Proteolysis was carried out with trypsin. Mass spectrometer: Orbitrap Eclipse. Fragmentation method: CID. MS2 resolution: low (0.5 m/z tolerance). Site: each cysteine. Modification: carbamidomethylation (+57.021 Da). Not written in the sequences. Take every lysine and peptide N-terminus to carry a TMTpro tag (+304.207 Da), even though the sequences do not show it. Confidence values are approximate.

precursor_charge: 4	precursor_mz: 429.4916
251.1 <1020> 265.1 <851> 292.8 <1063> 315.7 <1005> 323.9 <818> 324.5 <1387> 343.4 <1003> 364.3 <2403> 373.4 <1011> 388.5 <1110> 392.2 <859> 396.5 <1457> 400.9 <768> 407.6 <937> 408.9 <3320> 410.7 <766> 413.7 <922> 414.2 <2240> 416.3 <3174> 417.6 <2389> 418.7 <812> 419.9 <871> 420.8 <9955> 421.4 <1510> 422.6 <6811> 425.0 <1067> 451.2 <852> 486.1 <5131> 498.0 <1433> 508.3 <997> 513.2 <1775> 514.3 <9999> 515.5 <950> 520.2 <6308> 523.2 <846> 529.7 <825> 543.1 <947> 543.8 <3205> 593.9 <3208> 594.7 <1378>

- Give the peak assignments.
  y1 +K at 451.2; y4++ +RPH at 421.4; y5++ +E at 486.1; y6++ +D at 543.8; y7++ +T at 593.9; b1 +S at 392.2; b4++ +HTD at 373.4; b8+++ at 422.6; a1 or b4-H2O++ at 364.3

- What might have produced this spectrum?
  SHTDERPHK
Chance of being right: 95%

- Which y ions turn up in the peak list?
  y1, y4, y5, y6 and y7.

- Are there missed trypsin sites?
  Zero missed sites.

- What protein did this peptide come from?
  Transcriptional repressor CTCF (Ctcf, Q61164), residues 287 to 295.

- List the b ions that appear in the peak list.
  b1, b4 and b8.